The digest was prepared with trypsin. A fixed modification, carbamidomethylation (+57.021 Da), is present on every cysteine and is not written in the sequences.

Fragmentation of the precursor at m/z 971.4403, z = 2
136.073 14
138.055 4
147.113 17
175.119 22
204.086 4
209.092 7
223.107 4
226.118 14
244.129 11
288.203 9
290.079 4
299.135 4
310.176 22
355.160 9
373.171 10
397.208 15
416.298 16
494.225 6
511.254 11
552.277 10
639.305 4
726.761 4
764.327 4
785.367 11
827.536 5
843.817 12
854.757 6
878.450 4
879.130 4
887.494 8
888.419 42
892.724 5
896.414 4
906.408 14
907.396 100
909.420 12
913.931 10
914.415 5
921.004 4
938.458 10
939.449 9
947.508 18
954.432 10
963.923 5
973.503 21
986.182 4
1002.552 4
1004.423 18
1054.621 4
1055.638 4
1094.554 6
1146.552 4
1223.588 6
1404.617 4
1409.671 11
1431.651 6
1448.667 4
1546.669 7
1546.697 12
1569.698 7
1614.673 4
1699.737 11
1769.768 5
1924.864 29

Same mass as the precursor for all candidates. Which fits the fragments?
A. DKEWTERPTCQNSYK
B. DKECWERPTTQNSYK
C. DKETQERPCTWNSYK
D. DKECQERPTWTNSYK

Option B, DKECWERPTTQNSYK.

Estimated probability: 0.99
Fragment matches:
147.113,y1
310.176,y2
397.208,y3
511.254,y4
639.305,y5
938.458,y8
1094.554,y9
1223.588,y10
1409.671,y11
1569.698,y12
785.367,y12^2
913.931,y14^2
244.129,b2
373.171,b3
1004.423,b7
1431.651,b11
494.225,y4-NH3
226.118,b2-H2O
355.160,b3-H2O
764.327,b12-H2O^2
1614.673,b13-H2O
136.073,imm(Y)